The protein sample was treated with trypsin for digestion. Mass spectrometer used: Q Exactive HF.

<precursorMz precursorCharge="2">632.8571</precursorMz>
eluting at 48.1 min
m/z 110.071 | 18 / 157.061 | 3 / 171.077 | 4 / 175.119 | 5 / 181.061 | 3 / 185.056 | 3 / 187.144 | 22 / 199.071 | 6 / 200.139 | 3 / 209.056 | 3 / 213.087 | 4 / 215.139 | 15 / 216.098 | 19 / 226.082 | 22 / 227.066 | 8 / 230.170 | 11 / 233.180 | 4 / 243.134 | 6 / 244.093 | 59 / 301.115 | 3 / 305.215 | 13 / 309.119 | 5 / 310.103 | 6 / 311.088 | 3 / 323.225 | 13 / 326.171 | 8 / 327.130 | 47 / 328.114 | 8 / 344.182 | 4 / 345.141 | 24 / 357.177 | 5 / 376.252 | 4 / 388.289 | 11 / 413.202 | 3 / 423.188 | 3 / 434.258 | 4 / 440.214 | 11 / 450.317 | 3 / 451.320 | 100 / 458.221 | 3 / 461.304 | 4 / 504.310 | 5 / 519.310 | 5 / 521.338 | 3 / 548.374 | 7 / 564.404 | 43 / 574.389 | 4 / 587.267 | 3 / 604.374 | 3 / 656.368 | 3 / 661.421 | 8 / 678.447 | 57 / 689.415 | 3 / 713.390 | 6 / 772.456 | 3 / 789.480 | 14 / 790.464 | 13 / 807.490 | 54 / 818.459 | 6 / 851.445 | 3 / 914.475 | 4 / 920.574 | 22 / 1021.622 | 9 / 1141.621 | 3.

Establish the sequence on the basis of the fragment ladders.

The uncharged mass of the precursor at m/z 632.8571 (2+) is 1263.700 Da.

The y ladder begins at 19.018 (water plus a proton) and is read from the C-terminus:
y1 451.320: +432.302 = K(+304.21)
y2 564.404: +113.084 = L/I
y3 678.447: +114.043 = N
y4 807.490: +129.043 = E
y5 920.574: +113.084 = L/I
y6 1021.622: +101.048 = T
What is left from the last y ion to MH+: 243.08 = possibly D + Q, or E + N, or G + W (order not shown)

b-ion series, N-terminus onward, starting at 1.007 (a proton):
b2 244.093: +243.086 = possibly D + Q, or E + N, or G + W (order not shown)
b3 345.141: +101.048 = T
b4 458.221: +113.080 = L/I
b5 587.267: +129.046 = E
Beyond the last b ion, up to the whole peptide (MH+, less water): 659.43 = a gap that this step does not resolve

Combined: [243.086 Da]TLENLK(+304.21). These steps give only the mass of each gap. L stands for leucine or isoleucine, which have the same mass.

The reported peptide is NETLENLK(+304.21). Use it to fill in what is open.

243.086: NE, 243.086 by calculation
Whole peptide: calculated 1263.700 Da, measured 1263.700.

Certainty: 99%
Assignments:
- 187.144: int. TL-28
- 215.139: int. TL
- 216.098: a2
- 226.082: b2-18
- 227.066: b2-17
- 243.134: int. LE
- 244.093: b2
- 305.215: whole tag
- 326.171: int. ETL-18
- 327.130: b3-18
- 328.114: b3-17
- 344.182: int. ETL
- 345.141: b3
- 357.177: int. LEN
- 440.214: b4-18
- 451.320: y1
- 458.221: b4
- 564.404: y2
- 587.267: b5
- 661.421: y3-17
- 678.447: y3
- 789.480: y4-18
- 790.464: y4-17
- 807.490: y4
- 920.574: y5
- 1021.622: y6